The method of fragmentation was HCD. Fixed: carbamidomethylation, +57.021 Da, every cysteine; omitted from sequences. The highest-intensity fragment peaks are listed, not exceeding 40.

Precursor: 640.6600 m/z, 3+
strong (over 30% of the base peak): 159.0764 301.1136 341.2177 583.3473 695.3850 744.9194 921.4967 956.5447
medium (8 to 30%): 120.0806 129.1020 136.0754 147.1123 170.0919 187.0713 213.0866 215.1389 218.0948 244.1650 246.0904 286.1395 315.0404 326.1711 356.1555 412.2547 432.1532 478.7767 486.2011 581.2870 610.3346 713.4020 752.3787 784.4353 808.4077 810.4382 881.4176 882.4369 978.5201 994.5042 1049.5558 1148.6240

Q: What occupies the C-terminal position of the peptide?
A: K = lysine.

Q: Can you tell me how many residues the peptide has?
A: 19 amino acid residues.

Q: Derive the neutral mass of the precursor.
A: 1918.958 Da, calculated as (m/z − 1.00728) × 3.

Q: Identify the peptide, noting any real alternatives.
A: N[Deamidated]ANMVGLANLHAMGIAPPK
How sure: probable

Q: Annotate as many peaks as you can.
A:
341.2177  y3
301.1136  b3
695.3850  y14++
744.9194  y15++
159.0764  a2
921.4967  y9
187.0713  b2
244.1650  y2
432.1532  b4
610.3346  y12++
412.2547  y4
1148.6240  y11
784.4353  y8
129.1020  y1-H2O
810.4382  y16++
713.4020  y7
147.1123  y1
218.0948  internal-NM-CO
246.0904  internal-NM

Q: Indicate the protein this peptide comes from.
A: U4/U6 small nuclear ribonucleoprotein Prp3 (PRPF3, O43395), residues 226 to 244.

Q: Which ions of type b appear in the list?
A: b2, b3 and b4.

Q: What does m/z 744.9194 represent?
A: For m/z 744.9194, the assignment is y15++: the last 15 residues (VGLANLHAMGIAPPK), charge 2+.

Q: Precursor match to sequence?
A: Computed m/z 640.6659, giving -9.1 ppm error.